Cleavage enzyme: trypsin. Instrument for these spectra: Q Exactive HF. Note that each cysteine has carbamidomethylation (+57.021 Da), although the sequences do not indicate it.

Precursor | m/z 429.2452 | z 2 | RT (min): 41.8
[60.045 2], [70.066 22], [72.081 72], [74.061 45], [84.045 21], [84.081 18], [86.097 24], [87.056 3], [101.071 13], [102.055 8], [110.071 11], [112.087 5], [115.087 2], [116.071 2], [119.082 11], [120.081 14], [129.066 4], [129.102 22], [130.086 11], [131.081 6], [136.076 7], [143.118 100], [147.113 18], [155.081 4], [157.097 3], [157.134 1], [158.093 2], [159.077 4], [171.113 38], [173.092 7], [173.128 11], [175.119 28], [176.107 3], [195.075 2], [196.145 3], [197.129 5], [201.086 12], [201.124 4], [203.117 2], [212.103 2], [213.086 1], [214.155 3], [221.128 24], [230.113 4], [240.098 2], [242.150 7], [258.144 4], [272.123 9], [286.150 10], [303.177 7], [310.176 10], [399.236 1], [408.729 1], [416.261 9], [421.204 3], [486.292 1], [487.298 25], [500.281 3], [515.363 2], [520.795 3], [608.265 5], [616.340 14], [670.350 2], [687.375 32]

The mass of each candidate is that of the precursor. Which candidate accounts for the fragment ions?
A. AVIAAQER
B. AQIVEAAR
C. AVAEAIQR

AVAEAIQR, choice C.

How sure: confident
Fragment assignments: y1 +R (175.12), y2 +Q (303.18), y3 +I (416.26), y4 +A (487.30), y5 +E (616.34), y6 +A (687.38), b2 +AV (171.11), b3 +A (242.15), y1-17 (158.09), y2-17 (286.15), y3-17 (399.24), y6-17 (670.35), a2 (143.12), a3 (214.16), internal AE-28 (173.09), internal AE (201.09), internal AEA (272.12), imm(V) (72.08), imm(E-18) (84.05), imm(L/I) (86.10), imm(Q) (101.07), imm(E) (102.06), imm(R-17) (112.09)